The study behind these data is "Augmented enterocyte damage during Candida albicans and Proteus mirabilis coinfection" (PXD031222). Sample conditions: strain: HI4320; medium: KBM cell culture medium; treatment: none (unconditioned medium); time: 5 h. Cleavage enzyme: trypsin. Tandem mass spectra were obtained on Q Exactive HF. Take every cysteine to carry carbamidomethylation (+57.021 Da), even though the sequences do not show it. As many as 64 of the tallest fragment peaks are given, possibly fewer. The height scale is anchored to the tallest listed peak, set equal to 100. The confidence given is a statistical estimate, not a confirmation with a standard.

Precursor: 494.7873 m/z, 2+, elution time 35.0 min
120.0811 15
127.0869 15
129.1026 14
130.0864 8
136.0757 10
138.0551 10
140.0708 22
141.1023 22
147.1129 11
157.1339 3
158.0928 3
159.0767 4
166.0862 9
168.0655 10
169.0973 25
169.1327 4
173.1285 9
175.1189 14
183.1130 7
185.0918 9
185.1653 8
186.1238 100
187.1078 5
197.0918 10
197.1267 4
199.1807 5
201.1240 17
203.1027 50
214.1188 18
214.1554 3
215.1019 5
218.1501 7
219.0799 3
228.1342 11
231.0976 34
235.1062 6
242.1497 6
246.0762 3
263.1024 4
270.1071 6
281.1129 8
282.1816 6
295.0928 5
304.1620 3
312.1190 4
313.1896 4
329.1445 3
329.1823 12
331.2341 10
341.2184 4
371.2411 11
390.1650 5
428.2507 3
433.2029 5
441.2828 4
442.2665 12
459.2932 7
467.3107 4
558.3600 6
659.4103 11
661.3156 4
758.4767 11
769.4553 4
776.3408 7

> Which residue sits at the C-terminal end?
K, lysine.

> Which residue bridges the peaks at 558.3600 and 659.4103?
Observed 101.0503, residue mass 101.0477, matched to threonine (T).

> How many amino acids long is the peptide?
Its length is 9 residues.

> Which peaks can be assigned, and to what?
147.1129 is y1 +K, 218.1501 is y2 +A, 331.2341 is y3 +L, 459.2932 is y4 +Q, 558.3600 is y5 +V, 659.4103 is y6 +T, 758.4767 is y7 +V, 231.0976 is b2 +TE, 129.1026 is y1-18, 130.0864 is y1-17, 201.1240 is y2-17, 441.2828 is y4-18, 442.2665 is y4-17, 203.1027 is a2, 313.1896 is int QLA, 329.1823 is int TVQ, 341.2184 is int VQL, 428.2507 is int VTVQ

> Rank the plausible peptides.
TEVTVQLAK, probability 0.99